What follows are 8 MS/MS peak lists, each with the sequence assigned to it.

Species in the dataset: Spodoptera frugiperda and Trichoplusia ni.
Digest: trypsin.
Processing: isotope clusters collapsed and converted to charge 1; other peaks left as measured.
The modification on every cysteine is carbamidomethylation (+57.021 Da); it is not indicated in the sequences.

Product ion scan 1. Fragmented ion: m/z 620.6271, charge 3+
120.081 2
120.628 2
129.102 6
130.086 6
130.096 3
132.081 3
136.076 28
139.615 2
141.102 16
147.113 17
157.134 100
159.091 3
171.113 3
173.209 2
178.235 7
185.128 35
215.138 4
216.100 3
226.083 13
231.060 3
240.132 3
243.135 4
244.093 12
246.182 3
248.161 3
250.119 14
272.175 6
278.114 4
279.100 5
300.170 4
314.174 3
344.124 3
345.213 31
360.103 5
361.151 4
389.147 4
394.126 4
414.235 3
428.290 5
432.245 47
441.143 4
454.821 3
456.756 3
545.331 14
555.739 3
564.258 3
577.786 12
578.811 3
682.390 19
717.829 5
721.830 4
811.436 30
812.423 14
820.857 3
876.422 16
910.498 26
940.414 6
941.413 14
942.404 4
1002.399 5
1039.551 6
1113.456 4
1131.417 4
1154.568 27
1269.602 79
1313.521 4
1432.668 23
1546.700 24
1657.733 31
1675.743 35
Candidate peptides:
* ALENYDDEVEHISPTK - confident
Modified residues: none; Error: +0.5 ppm; Matched intensity: 79%; Bond coverage: 14 of 15; Measured neutral mass: 1858.859 Da
Labelled peaks:
- y(1)-H2O, 129.10
- y(1)-NH3, 130.09
- immonium Y, 136.08
- y(1), 147.11
- a(2), 157.13
- b(2), 185.13
- int. LE-CO, 215.14
- int. EN-CO, 216.10
- int. EN-H2O, 226.08
- int. DD, 231.06
- int. LE, 243.14
- int. EN, 244.09
- y(2), 248.16
- int. NY-CO, 250.12
- int. NY, 278.11
- int. YD, 279.10
- b(3), 314.17
- y(3), 345.21
- int. DDE, 360.10
- int. YDD, 394.13
- y(4)-H2O, 414.24
- y(4), 432.25
- y(5), 545.33
- y(10)^2, 577.79
- y(6), 682.39
- y(7), 811.44
- y(8), 910.50
- y(9), 1039.55
- y(10), 1154.57
- y(11), 1269.60
- y(12), 1432.67
- y(13), 1546.70
- y(14)-H2O, 1657.73
- y(14), 1675.74

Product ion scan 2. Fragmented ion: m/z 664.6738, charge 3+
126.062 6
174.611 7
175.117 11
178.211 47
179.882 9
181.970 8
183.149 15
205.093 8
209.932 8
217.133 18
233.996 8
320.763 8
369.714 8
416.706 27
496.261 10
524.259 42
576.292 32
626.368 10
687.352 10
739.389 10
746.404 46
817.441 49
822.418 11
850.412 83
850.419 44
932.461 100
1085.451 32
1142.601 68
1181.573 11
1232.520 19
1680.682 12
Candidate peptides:
* RTHEPTQPLDAGLGMNVR - probable
Modified residues: none; Error: -0.6 ppm; Matched intensity: 57%; Bond coverage: 7 of 17; Measured neutral mass: 1991.000 Da
Labelled peaks:
- y(1), 175.12
- b(7)-H2O^2, 416.71
- a(4), 496.26
- b(4), 524.26
- y(5), 576.29
- y(7), 746.40
- y(8), 817.44
- a(7), 822.42
- b(7), 850.42
- y(9), 932.46
- y(11), 1142.60

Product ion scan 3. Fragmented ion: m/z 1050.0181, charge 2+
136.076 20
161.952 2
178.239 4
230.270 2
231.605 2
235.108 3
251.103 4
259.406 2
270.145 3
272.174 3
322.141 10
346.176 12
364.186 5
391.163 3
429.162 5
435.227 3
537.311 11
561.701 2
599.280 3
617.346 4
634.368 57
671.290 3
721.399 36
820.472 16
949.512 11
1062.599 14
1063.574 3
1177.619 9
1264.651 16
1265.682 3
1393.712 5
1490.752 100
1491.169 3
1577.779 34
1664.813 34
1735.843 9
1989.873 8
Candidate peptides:
* LSYASSPESDLEVSPPPAPR - confident
Modified residues: none; Error: -0.1 ppm; Matched intensity: 91%; Bond coverage: 14 of 19; Measured neutral mass: 2098.022 Da
Labelled peaks:
- immonium Y, 136.08
- int. YA, 235.11
- int. SY, 251.10
- y(2), 272.17
- int. SYA, 322.14
- b(3)-H2O, 346.18
- b(3), 364.19
- int. PESD, 429.16
- b(4), 435.23
- y(5), 537.31
- y(6)-NH3, 617.35
- y(6), 634.37
- int. PESDLE, 671.29
- y(7), 721.40
- y(8), 820.47
- y(9), 949.51
- y(10), 1062.60
- y(11), 1177.62
- y(12), 1264.65
- y(13), 1393.71
- y(14), 1490.75
- y(15), 1577.78
- y(16), 1664.81
- y(17), 1735.84

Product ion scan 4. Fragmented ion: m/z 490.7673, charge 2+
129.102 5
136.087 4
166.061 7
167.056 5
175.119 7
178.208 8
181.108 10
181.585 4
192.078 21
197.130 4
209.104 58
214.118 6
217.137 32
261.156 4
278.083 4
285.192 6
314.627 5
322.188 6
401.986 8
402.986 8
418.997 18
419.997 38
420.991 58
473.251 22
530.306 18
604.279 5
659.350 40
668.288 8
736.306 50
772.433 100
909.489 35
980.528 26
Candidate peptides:
* AHLELQNR - confident
Modified residues: none; Error: +0.1 ppm; Matched intensity: 48%; Bond coverage: 5 of 7; Measured neutral mass: 979.520 Da
Labelled peaks:
- y(1), 175.12
- a(2), 181.11
- b(2), 209.10
- b(3), 322.19
- y(4), 530.31
- y(5), 659.35
- y(6), 772.43
- y(7), 909.49
- parent, 980.53

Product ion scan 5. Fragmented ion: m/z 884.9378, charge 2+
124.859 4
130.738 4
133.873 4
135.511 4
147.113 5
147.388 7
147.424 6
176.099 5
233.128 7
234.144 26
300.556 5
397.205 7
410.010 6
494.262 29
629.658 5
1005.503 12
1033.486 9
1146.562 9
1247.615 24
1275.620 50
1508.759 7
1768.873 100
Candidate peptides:
* YCVRPNSGVLEPYSK - probable
Modified residues: only the fixed ones; Error: -0.2 ppm; Matched intensity: 77%; Bond coverage: 6 of 14; Measured neutral mass: 1767.861 Da
Labelled peaks:
- y(1), 147.11
- y(2), 234.14
- y(3), 397.21
- y(4), 494.26
- b(9), 1033.49
- b(10), 1146.56
- a(11), 1247.62
- b(11), 1275.62
- parent, 1768.87

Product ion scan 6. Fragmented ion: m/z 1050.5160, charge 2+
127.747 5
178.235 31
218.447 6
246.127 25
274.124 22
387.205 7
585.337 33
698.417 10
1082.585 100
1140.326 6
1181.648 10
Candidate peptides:
* CLIGECWVPTADLPNVQK - probable
Modified residues: only the fixed ones; Error: -0.3 ppm; Matched intensity: 81%; Bond coverage: 6 of 17; Measured neutral mass: 2099.017 Da
Labelled peaks:
- a(2), 246.13
- b(2), 274.12
- b(3), 387.21
- y(5), 585.34
- y(6), 698.42
- y(10), 1082.59
- y(11), 1181.65

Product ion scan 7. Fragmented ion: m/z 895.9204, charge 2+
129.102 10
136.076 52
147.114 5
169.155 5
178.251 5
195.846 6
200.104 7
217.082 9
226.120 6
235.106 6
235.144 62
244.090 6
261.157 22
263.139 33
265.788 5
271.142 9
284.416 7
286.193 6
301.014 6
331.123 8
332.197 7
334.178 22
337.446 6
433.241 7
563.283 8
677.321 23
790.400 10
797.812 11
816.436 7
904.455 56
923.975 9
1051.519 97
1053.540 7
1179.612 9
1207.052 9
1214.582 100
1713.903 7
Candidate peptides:
* VSENFYFNLNSEATR - probable
Modified residues: none; Error: -0.5 ppm; Matched intensity: 54%; Bond coverage: 6 of 14; Measured neutral mass: 1789.826 Da
Labelled peaks:
- immonium Y, 136.08
- int. SE, 217.08
- int. SEN, 331.12
- y(5), 563.28
- y(6), 677.32
- y(7), 790.40
- y(8), 904.46
- y(9), 1051.52
- y(10), 1214.58

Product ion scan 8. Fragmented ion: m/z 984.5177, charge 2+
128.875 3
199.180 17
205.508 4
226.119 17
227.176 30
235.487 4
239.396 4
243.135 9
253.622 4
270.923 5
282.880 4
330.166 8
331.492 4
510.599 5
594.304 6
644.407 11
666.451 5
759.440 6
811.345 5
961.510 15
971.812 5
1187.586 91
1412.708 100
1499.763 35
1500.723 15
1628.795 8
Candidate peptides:
* LILESPQPESDDALTLAR - probable
Modified residues: none; Error: -0.1 ppm; Matched intensity: 84%; Bond coverage: 8 of 17; Measured neutral mass: 1967.021 Da
Labelled peaks:
- a(2), 199.18
- int. PQ, 226.12
- b(2), 227.18
- int. LE, 243.14
- int. LES, 330.17
- y(11)^2, 594.30
- y(6), 644.41
- y(7), 759.44
- y(9), 961.51
- y(11), 1187.59
- y(13), 1412.71
- y(14), 1499.76
- y(15), 1628.80